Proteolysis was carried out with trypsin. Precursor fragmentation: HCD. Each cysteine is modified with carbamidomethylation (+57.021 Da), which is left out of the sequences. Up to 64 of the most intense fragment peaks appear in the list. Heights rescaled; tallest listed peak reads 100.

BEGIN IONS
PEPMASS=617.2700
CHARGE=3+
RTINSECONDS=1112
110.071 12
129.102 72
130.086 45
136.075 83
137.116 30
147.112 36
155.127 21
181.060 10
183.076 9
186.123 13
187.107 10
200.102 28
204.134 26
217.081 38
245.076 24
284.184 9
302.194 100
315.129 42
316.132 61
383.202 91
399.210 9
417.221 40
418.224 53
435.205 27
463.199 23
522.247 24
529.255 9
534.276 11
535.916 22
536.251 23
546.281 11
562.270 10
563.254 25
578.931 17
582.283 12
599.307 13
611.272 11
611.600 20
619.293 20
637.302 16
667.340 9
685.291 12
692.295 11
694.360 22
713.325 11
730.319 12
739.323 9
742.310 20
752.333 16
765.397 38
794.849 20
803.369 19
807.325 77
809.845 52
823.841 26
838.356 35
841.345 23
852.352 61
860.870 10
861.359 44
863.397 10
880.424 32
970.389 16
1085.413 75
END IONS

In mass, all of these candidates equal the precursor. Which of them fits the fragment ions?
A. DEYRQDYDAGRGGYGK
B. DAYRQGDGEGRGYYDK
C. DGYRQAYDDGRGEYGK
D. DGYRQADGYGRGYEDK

A = DEYRQDYDAGRGGYGK. b and y ions with a match: 17 for A, 3 for B, 5 for C and 5 for D.

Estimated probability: 0.90
Annotated peaks: y8++ = 383.202, immonium Y = 136.075, b6 = 807.325, b8 = 1085.413, y1-H2O = 129.102, b15++ = 852.352, y1-NH3 = 130.086, y8 = 765.397, a2 = 217.081, y1 = 147.112, y9 = 880.424, y2 = 204.134, b14++ = 823.841, int YRQD = 563.254, y10++ = 522.247, b2 = 245.076, y14+++ isotope = 536.251, y7 = 694.360, y14+++ = 535.916, b13++ = 742.310, p-NH3+++ = 611.600, y14++ = 803.369, y15+++ = 578.931, b7 = 970.389, y2-H2O = 186.123, b11++ = 685.291, b5 = 692.295, p-H2O+++ = 611.272, y13-NH3++ = 713.325, y2-NH3 = 187.107, y9-NH3 = 863.397